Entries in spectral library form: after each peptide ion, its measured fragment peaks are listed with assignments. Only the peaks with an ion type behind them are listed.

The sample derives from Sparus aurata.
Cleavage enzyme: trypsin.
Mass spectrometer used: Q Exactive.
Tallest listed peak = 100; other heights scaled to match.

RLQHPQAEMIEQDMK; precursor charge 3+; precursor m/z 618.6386
-----
m/z 129.102 (22) = y1-H2O
m/z 130.086 (14) = y1-NH3
m/z 147.112 (24) = y1
m/z 198.123 (6) = int(PQ-CO)
m/z 226.117 (23) = int(PQ)
m/z 244.091 (6) = int(QD)
m/z 268.157 (6) = b4 2+
m/z 278.152 (31) = y2
m/z 297.154 (8) = int(PQA)
m/z 380.712 (27) = b6 2+
m/z 393.178 (8) = y3
m/z 398.249 (17) = b3
m/z 416.230 (12) = b7 2+
m/z 426.195 (8) = int(PQAE)
m/z 480.751 (41) = b8 2+
m/z 504.208 (4) = y4-NH3
m/z 507.312 (45) = a4
m/z 518.280 (4) = b4-NH3
m/z 521.236 (7) = y4
m/z 535.307 (100) = b4
m/z 546.271 (28) = b9 2+
m/z 557.234 (5) = int(PQAEM)
m/z 602.812 (10) = b10 2+
m/z 650.276 (11) = y5
m/z 651.786 (5) = y11-NH3 2+
m/z 660.298 (13) = y11 2+
m/z 667.334 (10) = b11 2+
m/z 763.361 (11) = y6
m/z 788.875 (11) = b13 2+
m/z 894.401 (11) = y7
m/z 960.495 (6) = b8
m/z 1023.442 (10) = y8
m/z 1091.534 (6) = b9
m/z 1094.479 (21) = y9
-----
P(correct): 0.99

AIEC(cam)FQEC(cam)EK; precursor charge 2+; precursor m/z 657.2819
-----
m/z 101.071 (15) = imm. Q
m/z 102.055 (25) = imm. E
m/z 120.080 (23) = imm. F
m/z 129.102 (41) = y1-H2O
m/z 130.086 (14) = y1-NH3
m/z 133.042 (20) = imm. C(cam)
m/z 147.112 (41) = y1
m/z 157.132 (100) = a2
m/z 185.127 (32) = b2
m/z 258.143 (11) = y2-H2O
m/z 276.153 (7) = y2
m/z 436.183 (15) = y3
m/z 547.213 (7) = y4-H2O
m/z 565.227 (22) = y4
m/z 676.261 (9) = y5-NH3
m/z 693.282 (10) = y5
m/z 840.348 (15) = y6
m/z 1000.375 (18) = y7
m/z 1111.409 (7) = y8-H2O
m/z 1129.424 (23) = y8
-----
P(correct): 0.99

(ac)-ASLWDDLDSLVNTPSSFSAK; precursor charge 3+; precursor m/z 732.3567
-----
m/z 159.091 (54) = imm. W
m/z 173.091 (8) = a2
m/z 183.075 (15) = b2-H2O
m/z 201.086 (41) = b2
m/z 201.122 (31) = y2-NH3
m/z 216.097 (22) = int(NT)
m/z 229.117 (23) = int(DL)
m/z 231.060 (9) = int(DD)
m/z 286.175 (20) = a3
m/z 296.159 (66) = b3-H2O
m/z 298.138 (14) = int(LDS-H2O)
m/z 302.112 (9) = int(WD)
m/z 305.181 (19) = y3
m/z 314.169 (43) = b3
m/z 316.149 (12) = int(LDS)
m/z 344.144 (11) = int(DDL)
m/z 353.181 (8) = y7-H2O 2+
m/z 417.138 (20) = int(WDD)
m/z 452.249 (11) = y4
m/z 459.171 (14) = int(DDLD)
m/z 500.247 (20) = b4
m/z 502.227 (10) = int(SLWD)
m/z 539.282 (17) = y5
m/z 626.311 (13) = y6
m/z 705.354 (13) = y7-H2O
m/z 723.363 (100) = y7
m/z 824.412 (24) = y8
m/z 843.394 (8) = b7
m/z 920.438 (21) = y9-H2O
m/z 921.432 (26) = y9-NH3
m/z 938.454 (94) = y9
m/z 1019.515 (16) = y10-H2O
m/z 1020.497 (19) = y10-NH3
m/z 1037.522 (33) = y10
m/z 1237.634 (12) = y12
m/z 1352.663 (10) = y13
-----
P(correct): 0.99

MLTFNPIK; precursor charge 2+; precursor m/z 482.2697
-----
m/z 70.065 (38) = imm. P
m/z 74.060 (10) = imm. T
m/z 84.081 (17) = imm. K-NH3
m/z 86.096 (100) = imm. L/I
m/z 87.055 (5) = imm. N
m/z 104.053 (51) = imm. M
m/z 120.080 (52) = imm. F
m/z 129.102 (19) = y1-H2O
m/z 130.086 (12) = y1-NH3
m/z 147.112 (21) = y1
m/z 183.148 (10) = int(PI-CO)
m/z 187.142 (3) = int(LT-CO)
m/z 197.127 (7) = int(LT-H2O)
m/z 211.143 (13) = int(PI)
m/z 215.137 (6) = int(LT)
m/z 217.135 (68) = a2
m/z 221.127 (6) = int(TF-CO)
m/z 245.130 (10) = b2
m/z 249.122 (6) = int(TF)
m/z 260.195 (6) = y2
m/z 262.117 (3) = int(FN)
m/z 325.185 (3) = int(NPI)
m/z 357.247 (21) = y3
m/z 363.163 (3) = int(TFN)
m/z 454.262 (3) = y4-NH3
m/z 471.290 (6) = y4
m/z 618.357 (6) = y5
m/z 719.403 (23) = y6
m/z 832.485 (5) = y7
-----
P(correct): 0.99